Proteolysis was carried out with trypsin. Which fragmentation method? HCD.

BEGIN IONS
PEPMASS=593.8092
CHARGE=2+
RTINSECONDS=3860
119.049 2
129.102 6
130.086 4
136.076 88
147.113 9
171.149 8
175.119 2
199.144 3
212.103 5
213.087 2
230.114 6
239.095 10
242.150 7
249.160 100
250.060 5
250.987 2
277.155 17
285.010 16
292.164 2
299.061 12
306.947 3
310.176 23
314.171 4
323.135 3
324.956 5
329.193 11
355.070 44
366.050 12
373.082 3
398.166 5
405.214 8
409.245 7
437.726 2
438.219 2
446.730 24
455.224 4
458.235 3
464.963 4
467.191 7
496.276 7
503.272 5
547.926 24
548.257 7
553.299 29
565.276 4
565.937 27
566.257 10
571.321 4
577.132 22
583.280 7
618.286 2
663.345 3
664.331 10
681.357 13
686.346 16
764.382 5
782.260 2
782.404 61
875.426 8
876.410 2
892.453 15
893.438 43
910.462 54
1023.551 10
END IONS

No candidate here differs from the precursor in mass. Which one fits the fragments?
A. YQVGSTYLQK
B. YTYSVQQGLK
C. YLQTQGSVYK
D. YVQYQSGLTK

The peptide is YLQTQGSVYK (C). b and y ions matched in the spectrum: 2 for A, 2 for B, 11 for C and 2 for D.

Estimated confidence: 99%
What each peak is: a2 at 249.160; Imm-Y at 136.076; y7 at 782.404; y8 at 910.462; y8-NH3 at 893.438; y5 at 553.299; y8-H2O^2+ at 446.730; y2 at 310.176; b2 at 277.155; y8-H2O at 892.453; y6 at 681.357; y9 at 1023.551; y6-NH3 at 664.331; y1 at 147.113; b3 at 405.214; y4 at 496.276; y3 at 409.245; LQ internal at 242.150; y1-H2O at 129.102; QT internal at 230.114; QT-H2O internal at 212.103; y9-H2O^2+ at 503.272; y1-NH3 at 130.086; y6-H2O at 663.345; y2-H2O at 292.164